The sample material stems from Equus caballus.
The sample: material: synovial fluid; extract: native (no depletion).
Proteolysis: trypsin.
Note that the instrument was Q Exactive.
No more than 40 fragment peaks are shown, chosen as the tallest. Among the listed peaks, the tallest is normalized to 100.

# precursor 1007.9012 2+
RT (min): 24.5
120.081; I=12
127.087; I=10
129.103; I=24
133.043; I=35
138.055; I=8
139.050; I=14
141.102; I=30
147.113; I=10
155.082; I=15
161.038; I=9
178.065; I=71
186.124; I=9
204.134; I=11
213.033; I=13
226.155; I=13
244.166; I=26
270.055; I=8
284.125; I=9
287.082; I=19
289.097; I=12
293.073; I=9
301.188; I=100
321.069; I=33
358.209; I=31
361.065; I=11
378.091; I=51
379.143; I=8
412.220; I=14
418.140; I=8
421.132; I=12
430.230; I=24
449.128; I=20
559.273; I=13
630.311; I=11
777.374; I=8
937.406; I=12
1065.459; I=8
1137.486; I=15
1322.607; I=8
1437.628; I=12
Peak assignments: 147.113: y1+ +K, 244.166: y2+ +P, 301.188: y3+ +G, 430.230: y4+ +E, 559.273: y5+ +E, 630.311: y6+ +A, 777.374: y7+ +F, 937.406: y8+ +C[Carbamidomethyl], 1137.486: y10+ +EA, 1322.607: y11+ +K[Carbamidomethyl], 1437.628: y12+ +D, 321.069: b2+ +C[Carbamidomethyl]C[Carbamidomethyl], 378.091: b3+ +G, 449.128: b4+ +A, 129.103: y1-H2O+, 226.155: y2-H2O+, 412.220: y4-H2O+, 133.043: a1+, 293.073: a2+, 421.132: a4+, 127.087: internal GP-CO, 155.082: internal GP, 284.125: internal EGP, 289.097: internal C[Carbamidomethyl]GA, 379.143: internal AC[Carbamidomethyl]F, 418.140: internal C[Carbamidomethyl]GAE, 120.081: imm. F
Candidates, best first: {"C[Carbamidomethyl]C[Carbamidomethyl]GAEDK[Carbamidomethyl]EAC[Carbamidomethyl]FAEEGPK": "favoured, 70%", "none of these": "outside chance, 30%"}